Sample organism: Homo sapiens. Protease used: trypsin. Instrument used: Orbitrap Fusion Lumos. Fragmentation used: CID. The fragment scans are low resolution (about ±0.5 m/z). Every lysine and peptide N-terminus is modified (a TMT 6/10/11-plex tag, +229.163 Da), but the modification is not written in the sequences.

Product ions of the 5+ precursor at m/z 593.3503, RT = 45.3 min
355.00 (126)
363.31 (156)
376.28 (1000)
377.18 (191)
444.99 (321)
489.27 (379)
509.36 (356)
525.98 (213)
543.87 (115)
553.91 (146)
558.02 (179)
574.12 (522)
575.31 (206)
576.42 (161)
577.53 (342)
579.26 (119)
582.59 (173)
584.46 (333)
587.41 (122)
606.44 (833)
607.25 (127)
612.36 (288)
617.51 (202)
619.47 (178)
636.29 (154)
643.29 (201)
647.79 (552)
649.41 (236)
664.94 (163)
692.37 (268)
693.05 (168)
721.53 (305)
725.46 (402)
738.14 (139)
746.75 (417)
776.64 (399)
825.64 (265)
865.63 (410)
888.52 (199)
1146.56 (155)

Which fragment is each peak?
y1 (376.28), y2 (489.27), y3 (636.29), y9++ (617.51), y11+++ (574.12), y12+++ (606.44), y13+++ (649.41), y14+++ (692.37), y15+++ (746.75), b4 (612.36), b5 (725.46), b5++ (363.31), b6 (888.52), b8 (1146.56), b11++ (865.63), y1 isotope (377.18)

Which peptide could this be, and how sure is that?
VLVALYEEPEKPNSALDFLK - 99%

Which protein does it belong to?
c-Myc-binding protein (MYCBP, Q99417), residues 30 to 49.

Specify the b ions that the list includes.
b4, b5, b6, b8 and b11.

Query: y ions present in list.
y1, y2, y3, y9, y11, y12, y13, y14 and y15.